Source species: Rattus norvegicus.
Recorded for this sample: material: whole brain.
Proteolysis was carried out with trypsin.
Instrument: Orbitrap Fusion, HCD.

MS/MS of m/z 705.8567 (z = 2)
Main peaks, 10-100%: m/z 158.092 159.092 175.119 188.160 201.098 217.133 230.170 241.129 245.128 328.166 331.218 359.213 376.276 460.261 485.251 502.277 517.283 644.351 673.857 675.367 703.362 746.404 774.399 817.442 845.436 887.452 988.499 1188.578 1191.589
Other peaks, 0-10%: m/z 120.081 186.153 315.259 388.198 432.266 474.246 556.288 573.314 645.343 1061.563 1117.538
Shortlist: {"[+229.1629]-ETGWAAPFM[+15.9949]R": "99%"}
Monoisotopic mass: 1409.6965 Da
Precursor error: +1.7 ppm
Explained intensity: 73%
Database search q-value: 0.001
Taxon: Rattus norvegicus
Matched peaks: {"Imm-F": 120.081, "y1-NH3": 158.092, "Imm-W": 159.092, "y1": 175.119, "intact tag": 230.170, "a1": 331.218, "b1": 359.213, "a2": 432.266, "b2": 460.261, "y4-CH4SO": 502.277, "b3": 517.283, "y5-CH4SO": 573.314, "y6-CH4SO": 644.351, "precursor-CH4SO^2": 673.857, "a4": 675.367, "b4": 703.362, "a5": 746.404, "b5": 774.399, "a6": 817.442, "b6": 845.436, "y8-CH4SO": 887.452, "y9-CH4SO": 988.499}